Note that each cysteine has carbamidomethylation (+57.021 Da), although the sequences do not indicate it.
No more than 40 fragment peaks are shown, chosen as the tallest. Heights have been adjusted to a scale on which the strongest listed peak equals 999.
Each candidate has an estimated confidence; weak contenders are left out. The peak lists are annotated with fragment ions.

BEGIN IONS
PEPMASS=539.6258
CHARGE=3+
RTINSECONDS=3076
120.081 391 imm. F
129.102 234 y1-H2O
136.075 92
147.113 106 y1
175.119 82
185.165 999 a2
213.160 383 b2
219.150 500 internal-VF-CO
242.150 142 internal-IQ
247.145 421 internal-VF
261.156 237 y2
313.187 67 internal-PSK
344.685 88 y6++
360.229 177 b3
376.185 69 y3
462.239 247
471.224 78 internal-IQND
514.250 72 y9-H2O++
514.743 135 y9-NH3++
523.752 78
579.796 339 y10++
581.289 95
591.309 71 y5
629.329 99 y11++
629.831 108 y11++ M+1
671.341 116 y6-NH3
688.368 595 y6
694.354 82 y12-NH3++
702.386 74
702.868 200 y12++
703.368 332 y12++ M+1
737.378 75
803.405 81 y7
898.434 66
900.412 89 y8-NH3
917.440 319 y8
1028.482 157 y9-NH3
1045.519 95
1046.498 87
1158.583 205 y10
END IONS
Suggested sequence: LVFVIQNDPSKDNK
Confidence in the match: secure, 99%
Also possible: none close
Molecular formula: C72H117N19O23
Monoisotopic mass: 1615.8570 Da
Matched intensity: 87%
Protein match: Anonymous antigen-1, putative (TGME49_312630, S8ERI9)

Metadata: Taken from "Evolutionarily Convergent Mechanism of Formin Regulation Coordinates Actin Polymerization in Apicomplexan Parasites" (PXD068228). organism=Toxoplasma gondii ME49. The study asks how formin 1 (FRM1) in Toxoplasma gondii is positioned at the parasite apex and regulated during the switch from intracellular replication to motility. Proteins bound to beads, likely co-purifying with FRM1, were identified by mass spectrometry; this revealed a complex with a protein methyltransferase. Recorded for this sample: strain: ME49; extract: in-gel tryptic digest. Enzyme: trypsin. MS instrument: Orbitrap Eclipse.